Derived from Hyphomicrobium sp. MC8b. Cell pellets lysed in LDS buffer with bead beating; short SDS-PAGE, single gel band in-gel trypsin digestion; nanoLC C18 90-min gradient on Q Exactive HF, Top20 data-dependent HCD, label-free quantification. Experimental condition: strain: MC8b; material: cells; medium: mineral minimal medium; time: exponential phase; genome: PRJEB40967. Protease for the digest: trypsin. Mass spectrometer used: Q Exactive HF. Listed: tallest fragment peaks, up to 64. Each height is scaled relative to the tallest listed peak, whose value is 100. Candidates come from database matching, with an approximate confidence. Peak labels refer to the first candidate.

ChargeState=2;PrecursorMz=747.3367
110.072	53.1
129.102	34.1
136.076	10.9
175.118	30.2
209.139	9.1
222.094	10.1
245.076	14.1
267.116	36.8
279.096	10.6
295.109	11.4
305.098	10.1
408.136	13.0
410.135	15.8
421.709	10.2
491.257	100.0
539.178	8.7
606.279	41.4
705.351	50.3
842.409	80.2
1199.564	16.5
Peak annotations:
ion	m/z
y(1)+	175.118
y(5)+	491.257
y(6)+	606.279
y(7)+	705.351
y(8)+	842.409
y(8)++	421.709
y(11)+	1199.564
b(2)+	295.109
b(3)+	410.135
b(4)+	539.178
a(2)+	267.116
internal DE	245.076
internal YD	279.096
internal YDE	408.136
immonium H	110.072
immonium Y	136.076
Shortlist:
1. MYDELHVDGGTTR (confidence 0.99)
Calculated monoisotopic mass: 1492.6616 Da | Precursor mass error: -1.9 ppm | Explained intensity: 89% | Cleavages seen: 8 of 12 | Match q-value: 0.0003 | From protein: Patatin (HYPDE_36343, N0BFR2) | Precursor neutral mass: 1492.659 Da | Order not shown by the fragments: M1-Y2, G9-T12